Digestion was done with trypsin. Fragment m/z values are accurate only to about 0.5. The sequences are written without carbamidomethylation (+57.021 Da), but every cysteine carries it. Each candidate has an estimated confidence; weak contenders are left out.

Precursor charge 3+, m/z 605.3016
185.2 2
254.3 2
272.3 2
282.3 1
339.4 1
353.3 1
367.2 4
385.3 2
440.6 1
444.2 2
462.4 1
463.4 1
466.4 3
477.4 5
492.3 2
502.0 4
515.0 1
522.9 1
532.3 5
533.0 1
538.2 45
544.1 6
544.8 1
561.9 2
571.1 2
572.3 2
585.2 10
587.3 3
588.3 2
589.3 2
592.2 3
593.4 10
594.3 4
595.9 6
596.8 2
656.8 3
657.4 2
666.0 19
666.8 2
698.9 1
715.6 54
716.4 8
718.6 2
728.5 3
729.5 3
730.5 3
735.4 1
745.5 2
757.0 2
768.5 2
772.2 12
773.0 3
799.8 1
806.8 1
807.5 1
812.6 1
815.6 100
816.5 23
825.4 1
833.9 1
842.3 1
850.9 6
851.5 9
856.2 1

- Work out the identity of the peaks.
  b4-H2O	367.2
b5-H2O	466.4
y8++	502.0
y14-H2O+++	538.2
a6	585.2
y11++	666.0
y12++	715.6
y13++	772.2
y14++	815.6
y15++	850.9

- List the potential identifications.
  #1 LASIVEQACELHAMNK (very strong, 99%)

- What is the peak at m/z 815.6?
  The peak at m/z 815.6 comes from y14++, that is, the last 14 residues (SIVEQACELHAMNK), charge 2+.

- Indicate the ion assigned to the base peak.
  m/z 815.6 corresponds to y14++, i.e. the last 14 residues (SIVEQACELHAMNK), charge 2+.